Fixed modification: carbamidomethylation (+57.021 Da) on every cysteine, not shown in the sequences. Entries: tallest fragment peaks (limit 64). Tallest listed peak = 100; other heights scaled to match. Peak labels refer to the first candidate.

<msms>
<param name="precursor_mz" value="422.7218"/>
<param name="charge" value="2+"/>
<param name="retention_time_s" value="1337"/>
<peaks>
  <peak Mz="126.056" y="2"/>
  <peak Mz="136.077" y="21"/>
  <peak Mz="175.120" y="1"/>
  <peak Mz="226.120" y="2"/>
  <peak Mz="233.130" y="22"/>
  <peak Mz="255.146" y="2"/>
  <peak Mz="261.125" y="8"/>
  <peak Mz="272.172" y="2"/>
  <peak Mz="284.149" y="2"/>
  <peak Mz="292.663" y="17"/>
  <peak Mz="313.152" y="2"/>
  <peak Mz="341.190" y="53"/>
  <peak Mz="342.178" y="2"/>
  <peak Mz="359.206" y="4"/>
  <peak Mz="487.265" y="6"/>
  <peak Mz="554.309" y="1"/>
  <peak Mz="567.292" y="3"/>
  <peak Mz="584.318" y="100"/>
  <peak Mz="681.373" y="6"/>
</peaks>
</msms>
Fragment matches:
- y1, 175.12
- y2, 272.17
- y3, 359.21
- y4, 487.27
- y5, 584.32
- y5++, 292.66
- y6, 681.37
- y6++, 341.19
- b2, 261.13
- y2-NH3, 255.15
- y3-NH3, 342.18
- y5-NH3, 567.29
- y5-NH3++, 284.15
- a2, 233.13
- int(PQ), 226.12
- int(PQS), 313.15
- imm(Y), 136.08
Hits:
1) YPPQSPR [0.99]
Mods: none
Molecular formula: C38H57N11O11
Share of listed intensity explained: 99%
Backbone bonds with an ion: 6 of 6
Protein: Aldehyde dehydrogenase family 3 member B1 (ALDH3B1, P43353)
Residues: 443-449
Measured neutral mass: 843.429 Da

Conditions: The biological source of the sample is Homo sapiens. Proteolysis: trypsin. The data were collected using HCD fragmentation.